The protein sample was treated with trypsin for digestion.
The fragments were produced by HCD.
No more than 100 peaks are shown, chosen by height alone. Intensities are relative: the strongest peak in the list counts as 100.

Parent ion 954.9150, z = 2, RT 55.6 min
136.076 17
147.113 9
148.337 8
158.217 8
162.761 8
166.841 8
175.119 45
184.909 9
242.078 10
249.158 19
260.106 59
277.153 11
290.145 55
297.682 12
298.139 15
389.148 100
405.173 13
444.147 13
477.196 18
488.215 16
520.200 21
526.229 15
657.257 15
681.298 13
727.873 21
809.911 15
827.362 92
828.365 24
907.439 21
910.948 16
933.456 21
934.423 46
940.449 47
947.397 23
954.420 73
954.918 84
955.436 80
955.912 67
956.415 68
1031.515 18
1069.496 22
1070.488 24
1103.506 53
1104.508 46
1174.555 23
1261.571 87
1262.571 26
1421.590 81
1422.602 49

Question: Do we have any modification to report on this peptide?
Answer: Yes, the peptide bears carbamidomethylation on C2, carbamidomethylation on C5 and deamidation on N14.

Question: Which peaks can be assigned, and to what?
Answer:
175.119 → y1
290.145 → y2
405.173 → y3
520.200 → y4
657.257 → y5
827.362 → y7
940.449 → y8
1103.506 → y9
1174.555 → y10
1261.571 → y11
1421.590 → y12
260.106 → b2
389.148 → b3
488.215 → b4
954.918 → precursor^2
249.158 → int. YL-CO
277.153 → int. YL
136.076 → immonium Y
828.365 → y7 13C
1104.508 → y9 13C
1262.571 → y11 13C
1422.602 → y12 13C

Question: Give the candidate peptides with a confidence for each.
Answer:
1. VC(+57.02)EVC(+57.02)SAYLGLHDN(+0.98)DR 99%

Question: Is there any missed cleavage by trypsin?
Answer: Zero.

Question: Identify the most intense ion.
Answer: m/z 389.148 is b3: the first 3 residues (VCE), charge 1+.